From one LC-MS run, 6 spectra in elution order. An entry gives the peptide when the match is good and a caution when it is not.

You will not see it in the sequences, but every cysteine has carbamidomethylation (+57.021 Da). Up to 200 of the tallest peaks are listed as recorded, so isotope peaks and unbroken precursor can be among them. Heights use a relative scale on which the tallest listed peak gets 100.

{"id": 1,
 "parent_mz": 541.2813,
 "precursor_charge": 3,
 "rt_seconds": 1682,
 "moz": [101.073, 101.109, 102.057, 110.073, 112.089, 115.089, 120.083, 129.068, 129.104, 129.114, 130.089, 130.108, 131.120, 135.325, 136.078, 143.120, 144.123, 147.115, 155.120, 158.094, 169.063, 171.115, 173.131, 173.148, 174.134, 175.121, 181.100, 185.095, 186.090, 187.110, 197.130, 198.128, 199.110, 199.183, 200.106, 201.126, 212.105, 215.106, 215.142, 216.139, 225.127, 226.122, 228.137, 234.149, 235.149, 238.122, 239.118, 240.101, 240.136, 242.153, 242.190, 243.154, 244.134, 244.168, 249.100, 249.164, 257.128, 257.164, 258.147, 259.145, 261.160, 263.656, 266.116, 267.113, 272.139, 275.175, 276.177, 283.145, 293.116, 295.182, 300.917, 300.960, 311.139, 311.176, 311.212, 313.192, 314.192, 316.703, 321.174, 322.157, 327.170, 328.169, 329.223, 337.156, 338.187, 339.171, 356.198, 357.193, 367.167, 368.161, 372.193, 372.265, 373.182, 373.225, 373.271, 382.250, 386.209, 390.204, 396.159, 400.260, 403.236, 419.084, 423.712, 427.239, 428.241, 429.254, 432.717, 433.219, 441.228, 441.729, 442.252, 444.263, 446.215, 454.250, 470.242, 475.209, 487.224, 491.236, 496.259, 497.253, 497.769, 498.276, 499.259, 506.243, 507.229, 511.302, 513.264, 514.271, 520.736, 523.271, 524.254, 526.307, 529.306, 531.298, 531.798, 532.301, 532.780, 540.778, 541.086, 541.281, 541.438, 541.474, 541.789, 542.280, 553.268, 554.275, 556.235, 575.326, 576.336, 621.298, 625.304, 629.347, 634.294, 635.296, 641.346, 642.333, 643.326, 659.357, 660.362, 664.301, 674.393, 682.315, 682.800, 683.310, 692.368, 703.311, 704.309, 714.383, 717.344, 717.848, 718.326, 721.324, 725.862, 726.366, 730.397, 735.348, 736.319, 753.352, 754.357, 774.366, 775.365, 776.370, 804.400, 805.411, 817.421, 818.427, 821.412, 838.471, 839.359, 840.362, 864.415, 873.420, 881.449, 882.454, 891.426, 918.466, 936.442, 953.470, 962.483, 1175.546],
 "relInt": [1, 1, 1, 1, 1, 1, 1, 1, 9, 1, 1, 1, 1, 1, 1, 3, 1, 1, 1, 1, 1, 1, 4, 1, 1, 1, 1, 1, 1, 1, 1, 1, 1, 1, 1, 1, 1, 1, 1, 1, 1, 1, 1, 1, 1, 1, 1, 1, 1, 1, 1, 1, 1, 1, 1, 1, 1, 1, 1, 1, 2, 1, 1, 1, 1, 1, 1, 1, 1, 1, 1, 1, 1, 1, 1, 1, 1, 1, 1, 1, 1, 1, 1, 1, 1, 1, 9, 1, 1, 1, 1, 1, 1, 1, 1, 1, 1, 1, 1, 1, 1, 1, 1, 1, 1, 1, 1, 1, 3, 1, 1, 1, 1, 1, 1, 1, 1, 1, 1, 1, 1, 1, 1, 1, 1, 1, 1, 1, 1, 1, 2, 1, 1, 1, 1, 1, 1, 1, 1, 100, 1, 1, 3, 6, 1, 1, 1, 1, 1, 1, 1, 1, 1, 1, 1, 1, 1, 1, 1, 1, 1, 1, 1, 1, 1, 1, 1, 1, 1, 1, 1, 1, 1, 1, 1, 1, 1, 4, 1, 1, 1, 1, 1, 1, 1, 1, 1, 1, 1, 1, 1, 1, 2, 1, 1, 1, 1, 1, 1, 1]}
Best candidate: GIFKENDSAQQQQK selected as M+1
Assignment confidence: very high, 99%
Intensity explained: 13%
Peak identities: y1-H2O+ at 129.104; a2+ at 143.120; y1+ at 147.115; y5+ at 659.357; b2+ at 171.115; y1-NH3+ at 130.089; immonium F at 120.083; y5-NH3+ at 642.333; y6+ at 730.397; immonium Q at 101.073; y4+ at 531.298; y4+ iso1 at 532.301; b7+ at 804.400; y4-NH3+ at 514.271; y12++ at 725.862; y2-NH3+ at 258.147; y1-H2O+ iso1 at 130.108; y3-NH3+ at 386.209; y12-NH3++ at 717.344; y2+ at 275.175; immonium E at 102.057; y12++ iso1 at 726.366; b5+ at 575.326; y3+ at 403.236; b8-H2O+ at 873.420; y5+ iso1 at 660.362; b8+ at 891.426; y12-NH3++ iso1 at 717.848; b4-NH3+ at 429.254; y2-H2O+ at 257.164; y7+ at 817.421; a2+ iso1 at 144.123; y7+ iso1 at 818.427; y10+ at 1175.546; immonium K at 101.109

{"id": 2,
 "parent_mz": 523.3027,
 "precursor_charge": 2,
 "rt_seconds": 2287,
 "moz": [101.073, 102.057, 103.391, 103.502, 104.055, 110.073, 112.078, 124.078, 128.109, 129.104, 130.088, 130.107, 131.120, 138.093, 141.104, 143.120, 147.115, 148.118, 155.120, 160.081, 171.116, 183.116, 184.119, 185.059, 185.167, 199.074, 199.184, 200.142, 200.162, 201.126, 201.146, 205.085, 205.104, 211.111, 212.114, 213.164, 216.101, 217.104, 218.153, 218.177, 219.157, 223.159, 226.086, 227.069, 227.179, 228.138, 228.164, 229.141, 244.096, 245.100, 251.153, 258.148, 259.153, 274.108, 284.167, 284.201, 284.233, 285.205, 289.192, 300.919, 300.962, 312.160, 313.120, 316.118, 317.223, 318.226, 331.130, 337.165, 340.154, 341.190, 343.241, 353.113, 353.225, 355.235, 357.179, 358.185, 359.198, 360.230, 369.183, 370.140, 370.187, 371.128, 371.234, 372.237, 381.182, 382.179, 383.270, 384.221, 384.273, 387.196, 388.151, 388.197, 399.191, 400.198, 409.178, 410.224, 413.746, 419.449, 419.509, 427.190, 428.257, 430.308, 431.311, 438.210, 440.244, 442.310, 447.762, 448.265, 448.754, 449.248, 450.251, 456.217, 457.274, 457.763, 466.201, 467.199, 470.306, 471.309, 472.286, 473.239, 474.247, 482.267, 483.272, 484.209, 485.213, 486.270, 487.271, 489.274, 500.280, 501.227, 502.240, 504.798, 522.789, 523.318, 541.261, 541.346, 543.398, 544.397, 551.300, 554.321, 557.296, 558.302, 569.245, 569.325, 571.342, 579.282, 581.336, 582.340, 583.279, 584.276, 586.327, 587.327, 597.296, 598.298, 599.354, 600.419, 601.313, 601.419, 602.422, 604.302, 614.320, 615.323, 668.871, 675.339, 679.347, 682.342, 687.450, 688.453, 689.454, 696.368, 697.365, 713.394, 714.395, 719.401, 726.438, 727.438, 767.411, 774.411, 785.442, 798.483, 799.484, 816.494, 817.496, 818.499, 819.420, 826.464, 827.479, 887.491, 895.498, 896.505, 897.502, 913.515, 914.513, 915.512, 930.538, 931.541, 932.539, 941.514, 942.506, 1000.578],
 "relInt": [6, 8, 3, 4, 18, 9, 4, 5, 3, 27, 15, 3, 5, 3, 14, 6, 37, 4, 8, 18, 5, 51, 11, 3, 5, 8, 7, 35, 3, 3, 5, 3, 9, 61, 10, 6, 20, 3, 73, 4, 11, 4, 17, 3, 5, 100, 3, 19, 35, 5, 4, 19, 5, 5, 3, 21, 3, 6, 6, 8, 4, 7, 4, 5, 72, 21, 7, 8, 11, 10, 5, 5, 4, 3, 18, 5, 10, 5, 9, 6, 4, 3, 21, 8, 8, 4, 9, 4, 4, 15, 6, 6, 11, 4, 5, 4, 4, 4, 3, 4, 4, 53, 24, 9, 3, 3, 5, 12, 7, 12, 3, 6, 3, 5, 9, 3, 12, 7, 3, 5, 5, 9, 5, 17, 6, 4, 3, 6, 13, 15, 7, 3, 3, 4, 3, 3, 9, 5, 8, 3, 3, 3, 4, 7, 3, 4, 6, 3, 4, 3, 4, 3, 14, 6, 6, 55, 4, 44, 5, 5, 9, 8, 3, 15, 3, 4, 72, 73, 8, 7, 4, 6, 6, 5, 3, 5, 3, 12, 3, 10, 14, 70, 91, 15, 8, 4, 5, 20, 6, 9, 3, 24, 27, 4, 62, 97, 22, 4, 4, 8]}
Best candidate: GLTRQ(+0.98)GVWK
Assignment confidence: low, 55%
Peak identities: y1+ at 147.115; y1-NH3+ at 130.088; b6-NH3+ at 597.296; y6+ at 774.411; b6+ at 614.320; b7-NH3+ at 696.368; b6-NH3+ iso1 at 598.298; y4+ at 489.274; b7+ at 713.394; a2+ at 143.120; b2+ at 171.116; y8-NH3++ at 486.270; b7-NH3+ iso1 at 697.365; a6+ at 586.327; y1+ iso1 at 148.118; b4+ at 428.257; b5+ at 557.296

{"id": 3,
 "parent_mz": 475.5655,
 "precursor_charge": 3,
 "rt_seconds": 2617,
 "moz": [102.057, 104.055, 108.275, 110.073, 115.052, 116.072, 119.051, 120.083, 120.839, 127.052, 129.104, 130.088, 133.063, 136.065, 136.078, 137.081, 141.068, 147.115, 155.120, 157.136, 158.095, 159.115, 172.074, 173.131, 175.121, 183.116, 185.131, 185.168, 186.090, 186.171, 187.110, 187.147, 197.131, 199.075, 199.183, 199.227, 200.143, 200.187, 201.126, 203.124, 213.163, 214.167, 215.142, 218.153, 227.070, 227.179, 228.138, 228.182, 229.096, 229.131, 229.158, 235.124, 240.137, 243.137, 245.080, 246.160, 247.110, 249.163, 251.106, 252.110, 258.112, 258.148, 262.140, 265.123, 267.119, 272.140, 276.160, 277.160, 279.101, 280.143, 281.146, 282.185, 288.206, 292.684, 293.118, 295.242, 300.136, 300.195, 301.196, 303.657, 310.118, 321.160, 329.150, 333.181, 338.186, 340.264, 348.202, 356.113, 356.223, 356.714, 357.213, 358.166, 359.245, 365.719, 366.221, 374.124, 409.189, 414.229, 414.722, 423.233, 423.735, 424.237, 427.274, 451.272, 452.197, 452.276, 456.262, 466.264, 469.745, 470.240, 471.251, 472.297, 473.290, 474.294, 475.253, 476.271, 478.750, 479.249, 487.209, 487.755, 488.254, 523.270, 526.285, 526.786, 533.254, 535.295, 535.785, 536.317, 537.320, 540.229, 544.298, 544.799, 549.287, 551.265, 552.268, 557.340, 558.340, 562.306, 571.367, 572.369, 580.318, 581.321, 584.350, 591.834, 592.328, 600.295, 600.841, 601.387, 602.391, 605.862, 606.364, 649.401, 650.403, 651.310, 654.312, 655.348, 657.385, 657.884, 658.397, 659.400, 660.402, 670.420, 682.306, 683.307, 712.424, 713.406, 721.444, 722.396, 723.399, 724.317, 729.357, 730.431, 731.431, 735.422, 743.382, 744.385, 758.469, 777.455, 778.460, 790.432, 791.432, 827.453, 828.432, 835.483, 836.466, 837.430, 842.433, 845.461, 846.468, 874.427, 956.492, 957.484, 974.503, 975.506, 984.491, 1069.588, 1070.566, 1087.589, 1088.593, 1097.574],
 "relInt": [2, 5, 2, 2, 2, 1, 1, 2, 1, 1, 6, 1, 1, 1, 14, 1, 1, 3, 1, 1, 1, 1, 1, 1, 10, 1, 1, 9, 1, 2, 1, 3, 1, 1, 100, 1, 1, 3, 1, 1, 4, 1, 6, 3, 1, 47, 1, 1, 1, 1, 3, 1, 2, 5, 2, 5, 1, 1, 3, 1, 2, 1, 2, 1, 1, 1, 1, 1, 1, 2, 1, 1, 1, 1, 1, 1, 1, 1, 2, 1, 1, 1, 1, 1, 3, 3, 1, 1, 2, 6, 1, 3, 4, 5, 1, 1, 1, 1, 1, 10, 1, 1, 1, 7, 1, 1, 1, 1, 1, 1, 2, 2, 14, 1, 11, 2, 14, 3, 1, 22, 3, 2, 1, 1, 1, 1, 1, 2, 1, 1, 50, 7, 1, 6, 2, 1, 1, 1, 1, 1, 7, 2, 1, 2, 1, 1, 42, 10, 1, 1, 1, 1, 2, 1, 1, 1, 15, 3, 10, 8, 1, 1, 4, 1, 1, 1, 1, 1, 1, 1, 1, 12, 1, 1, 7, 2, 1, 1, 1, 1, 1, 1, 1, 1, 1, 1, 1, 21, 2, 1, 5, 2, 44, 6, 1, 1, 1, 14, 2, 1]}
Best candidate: AAHN(+0.98)GVMYELYR
Assignment confidence: high, 90%
Intensity explained: 11%
Peak identities: immonium Y at 136.078; y1+ at 175.121; y4+ at 580.318; y3+ at 451.272; y5+ at 743.382; b6+ at 551.265; immonium M at 104.055; b7+ at 682.306; y2+ at 338.186; immonium H at 110.073; immonium E at 102.057; b3+ at 280.143; y5+ iso1 at 744.385; y4+ iso1 at 581.321; a6+ at 523.270; b6+ iso1 at 552.268; y2-NH3+ at 321.160; b5+ at 452.197; y4-H2O+ at 562.306; y1-NH3+ at 158.095; y3+ iso1 at 452.276; b7+ iso1 at 683.307; immonium Y iso1 at 137.081; y6+ at 874.427; a7+ at 654.312; b6-H2O+ at 533.254

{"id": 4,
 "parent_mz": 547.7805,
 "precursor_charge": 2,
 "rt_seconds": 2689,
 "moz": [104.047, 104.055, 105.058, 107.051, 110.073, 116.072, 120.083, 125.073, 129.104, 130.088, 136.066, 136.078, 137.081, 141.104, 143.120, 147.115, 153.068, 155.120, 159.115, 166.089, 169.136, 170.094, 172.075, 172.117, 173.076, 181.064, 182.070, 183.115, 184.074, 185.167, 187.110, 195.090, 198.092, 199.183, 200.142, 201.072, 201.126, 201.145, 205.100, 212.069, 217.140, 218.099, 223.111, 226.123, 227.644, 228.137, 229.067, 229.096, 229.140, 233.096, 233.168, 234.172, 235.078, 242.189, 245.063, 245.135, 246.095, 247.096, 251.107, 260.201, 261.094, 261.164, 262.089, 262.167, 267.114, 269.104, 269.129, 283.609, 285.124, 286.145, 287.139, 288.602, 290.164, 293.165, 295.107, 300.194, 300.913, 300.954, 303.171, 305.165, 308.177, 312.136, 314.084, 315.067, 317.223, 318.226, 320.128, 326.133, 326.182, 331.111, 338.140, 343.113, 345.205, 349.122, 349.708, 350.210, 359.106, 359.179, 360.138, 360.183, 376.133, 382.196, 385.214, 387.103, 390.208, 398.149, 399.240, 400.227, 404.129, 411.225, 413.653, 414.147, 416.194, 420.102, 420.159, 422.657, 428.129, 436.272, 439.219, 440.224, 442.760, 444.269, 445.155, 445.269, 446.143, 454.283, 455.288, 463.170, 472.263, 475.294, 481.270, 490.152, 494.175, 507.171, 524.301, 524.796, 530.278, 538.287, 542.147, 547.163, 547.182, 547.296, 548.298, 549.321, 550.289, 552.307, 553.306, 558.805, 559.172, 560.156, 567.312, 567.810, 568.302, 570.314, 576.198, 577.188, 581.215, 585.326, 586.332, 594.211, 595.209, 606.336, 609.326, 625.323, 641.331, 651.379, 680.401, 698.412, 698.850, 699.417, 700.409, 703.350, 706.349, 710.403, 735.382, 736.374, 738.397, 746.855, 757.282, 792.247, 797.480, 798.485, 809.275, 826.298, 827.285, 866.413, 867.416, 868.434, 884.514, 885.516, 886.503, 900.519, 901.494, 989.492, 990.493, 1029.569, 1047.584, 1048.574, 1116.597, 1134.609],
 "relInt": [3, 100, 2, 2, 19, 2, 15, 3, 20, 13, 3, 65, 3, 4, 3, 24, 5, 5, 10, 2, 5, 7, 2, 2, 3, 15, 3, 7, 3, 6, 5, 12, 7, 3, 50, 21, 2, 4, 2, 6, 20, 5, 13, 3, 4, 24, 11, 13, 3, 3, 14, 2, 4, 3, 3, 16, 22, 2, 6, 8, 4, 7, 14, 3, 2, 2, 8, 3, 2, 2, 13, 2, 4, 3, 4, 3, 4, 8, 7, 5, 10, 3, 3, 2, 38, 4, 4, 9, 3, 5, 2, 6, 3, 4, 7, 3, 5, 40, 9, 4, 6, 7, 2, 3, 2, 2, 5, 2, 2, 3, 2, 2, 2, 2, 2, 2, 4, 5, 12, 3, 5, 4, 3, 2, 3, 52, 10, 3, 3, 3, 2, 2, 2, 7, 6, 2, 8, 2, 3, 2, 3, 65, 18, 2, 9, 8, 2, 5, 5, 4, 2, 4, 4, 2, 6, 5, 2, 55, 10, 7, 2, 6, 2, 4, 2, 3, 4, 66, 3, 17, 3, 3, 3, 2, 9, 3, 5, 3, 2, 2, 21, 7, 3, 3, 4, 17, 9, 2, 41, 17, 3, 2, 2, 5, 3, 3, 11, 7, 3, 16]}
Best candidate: NLMEMSQLK selected as M+1
Assignment confidence: low, 60%
Peak identities: immonium M at 104.055; a2+ at 200.142; b3+ at 359.179; y1+ at 147.115; b2+ at 228.137; y1-H2O+ at 129.104; y1-NH3+ at 130.088; y6+ at 735.382; y2+ at 260.201; y5+ at 606.336; a2+ iso1 at 201.145; b3+ iso1 at 360.183; y4+ at 475.294; b2+ iso1 at 229.140; y2-H2O+ at 242.189; immonium M iso1 at 105.058

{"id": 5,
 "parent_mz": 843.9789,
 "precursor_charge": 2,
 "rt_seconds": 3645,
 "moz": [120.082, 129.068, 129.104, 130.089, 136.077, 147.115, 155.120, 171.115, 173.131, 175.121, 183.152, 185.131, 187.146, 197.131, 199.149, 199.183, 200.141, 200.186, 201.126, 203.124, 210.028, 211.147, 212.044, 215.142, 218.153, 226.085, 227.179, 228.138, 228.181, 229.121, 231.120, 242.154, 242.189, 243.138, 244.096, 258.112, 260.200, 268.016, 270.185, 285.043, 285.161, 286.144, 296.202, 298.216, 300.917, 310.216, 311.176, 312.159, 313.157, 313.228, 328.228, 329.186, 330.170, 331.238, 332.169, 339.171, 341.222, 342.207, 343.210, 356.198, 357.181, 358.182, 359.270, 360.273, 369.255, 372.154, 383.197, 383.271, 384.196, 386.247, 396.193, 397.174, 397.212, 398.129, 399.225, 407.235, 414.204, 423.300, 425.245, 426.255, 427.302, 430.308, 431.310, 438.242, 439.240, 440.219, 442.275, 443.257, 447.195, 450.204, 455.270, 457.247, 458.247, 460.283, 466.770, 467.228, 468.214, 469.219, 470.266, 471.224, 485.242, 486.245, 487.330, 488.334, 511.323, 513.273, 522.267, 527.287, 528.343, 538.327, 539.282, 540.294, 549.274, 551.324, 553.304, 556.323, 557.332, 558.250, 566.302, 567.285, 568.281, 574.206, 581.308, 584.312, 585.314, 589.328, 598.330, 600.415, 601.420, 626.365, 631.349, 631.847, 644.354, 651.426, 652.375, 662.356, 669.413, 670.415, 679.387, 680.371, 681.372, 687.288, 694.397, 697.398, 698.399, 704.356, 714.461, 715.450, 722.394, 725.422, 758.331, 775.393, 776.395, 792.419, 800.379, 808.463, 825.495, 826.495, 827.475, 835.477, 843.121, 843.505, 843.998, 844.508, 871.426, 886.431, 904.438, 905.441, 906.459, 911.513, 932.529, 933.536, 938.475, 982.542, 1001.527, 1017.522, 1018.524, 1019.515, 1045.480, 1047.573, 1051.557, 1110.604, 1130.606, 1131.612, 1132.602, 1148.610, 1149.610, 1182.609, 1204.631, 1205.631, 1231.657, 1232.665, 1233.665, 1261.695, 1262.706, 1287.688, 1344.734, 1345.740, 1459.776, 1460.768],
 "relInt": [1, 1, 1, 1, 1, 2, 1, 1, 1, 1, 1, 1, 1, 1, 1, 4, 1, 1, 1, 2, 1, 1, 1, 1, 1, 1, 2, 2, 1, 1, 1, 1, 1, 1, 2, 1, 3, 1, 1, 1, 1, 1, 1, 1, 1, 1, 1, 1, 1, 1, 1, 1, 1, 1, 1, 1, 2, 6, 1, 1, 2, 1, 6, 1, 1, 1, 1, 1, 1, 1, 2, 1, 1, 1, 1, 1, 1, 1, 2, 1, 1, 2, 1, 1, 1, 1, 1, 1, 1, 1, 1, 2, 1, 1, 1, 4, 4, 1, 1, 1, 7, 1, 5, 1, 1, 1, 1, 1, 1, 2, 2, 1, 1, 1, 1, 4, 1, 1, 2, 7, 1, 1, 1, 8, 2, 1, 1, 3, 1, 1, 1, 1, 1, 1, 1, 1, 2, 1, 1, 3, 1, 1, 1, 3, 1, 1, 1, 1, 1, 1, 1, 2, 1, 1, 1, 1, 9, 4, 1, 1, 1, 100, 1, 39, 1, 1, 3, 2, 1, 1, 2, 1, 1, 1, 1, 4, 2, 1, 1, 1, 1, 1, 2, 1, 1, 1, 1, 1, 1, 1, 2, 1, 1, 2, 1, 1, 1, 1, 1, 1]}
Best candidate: LLDLTLIEADEELAK selected as M+1
Assignment confidence: very high, 99%
Intensity explained: 15%
Peak identities: b3+ at 342.207; y9+ at 1017.522; a2+ at 199.183; y8+ at 904.438; y11+ at 1231.657; y10+ at 1130.606; b2+ at 227.179; b5-H2O+ at 538.327; y9+ iso1 at 1018.524; y1+ at 147.115; y7+ at 775.393; y8+ iso1 at 905.441; y10+ iso1 at 1131.612; y11+ iso1 at 1232.665; y2-NH3+ at 201.126; y1-H2O+ at 129.104; y4-NH3+ at 443.257; internal DLT-H2O at 312.159; b3+ iso1 at 343.210; y13+ at 1459.776; internal LTL-H2O at 310.216; y13+ iso1 at 1460.768; internal DLT at 330.170; y6+ at 704.356; y5+ at 589.328; y7+ iso1 at 776.395; y2+ at 218.153; y3-H2O+ at 313.228; y3+ at 331.238; y4+ at 460.283; y12+ at 1344.734; y1-NH3+ at 130.089; y2-H2O+ at 200.141; internal LTL at 328.228; a2+ iso1 at 200.186; y12+ iso1 at 1345.740; y4-H2O+ at 442.275; y8-H2O+ at 886.431; b2+ iso1 at 228.181; y11+ iso2 at 1233.665

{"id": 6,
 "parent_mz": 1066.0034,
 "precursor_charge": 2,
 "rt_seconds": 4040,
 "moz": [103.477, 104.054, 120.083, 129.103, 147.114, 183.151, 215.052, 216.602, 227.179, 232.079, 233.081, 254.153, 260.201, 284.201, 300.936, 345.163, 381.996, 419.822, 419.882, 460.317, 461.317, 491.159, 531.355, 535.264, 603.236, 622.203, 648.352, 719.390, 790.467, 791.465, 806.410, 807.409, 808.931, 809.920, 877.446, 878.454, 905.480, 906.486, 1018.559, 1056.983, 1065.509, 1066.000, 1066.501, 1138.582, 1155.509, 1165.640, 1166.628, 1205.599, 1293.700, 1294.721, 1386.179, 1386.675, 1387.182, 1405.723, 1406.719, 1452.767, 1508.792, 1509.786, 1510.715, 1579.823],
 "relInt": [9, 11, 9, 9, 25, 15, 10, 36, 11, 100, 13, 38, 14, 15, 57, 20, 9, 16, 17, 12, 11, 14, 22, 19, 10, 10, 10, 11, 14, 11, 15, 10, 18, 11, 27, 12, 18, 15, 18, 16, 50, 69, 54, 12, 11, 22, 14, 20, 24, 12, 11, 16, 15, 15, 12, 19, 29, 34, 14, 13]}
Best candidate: MN(+0.98)GSCAGGTGAFIDQMASLLK selected as M+1
Assignment confidence: high, 90%
Intensity explained: 23%
Peak identities: y15+ iso1 at 1509.786; y15+ at 1508.792; y1+ at 147.114; y12+ at 1293.700; y5+ at 531.355; y10+ at 1165.640; y8+ at 905.480; precursor-NH3++ at 1056.983; y8+ iso1 at 906.486; y2+ at 260.201; y16+ at 1579.823; y4+ at 460.317; immonium M at 104.054; b6+ at 622.203; immonium F at 120.083; y1-H2O+ at 129.103

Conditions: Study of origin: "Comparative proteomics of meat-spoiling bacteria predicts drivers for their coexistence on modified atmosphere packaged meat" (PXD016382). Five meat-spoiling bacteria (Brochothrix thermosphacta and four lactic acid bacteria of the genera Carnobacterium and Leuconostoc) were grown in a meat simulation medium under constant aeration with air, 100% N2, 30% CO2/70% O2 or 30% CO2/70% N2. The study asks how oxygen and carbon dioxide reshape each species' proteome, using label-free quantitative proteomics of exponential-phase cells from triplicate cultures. Experimental condition: material: bacterial cells; medium: meat simulation medium; time: exponential growth phase. Digestion enzyme: trypsin. Fragmentation: HCD; instrument: Q Exactive HF-X.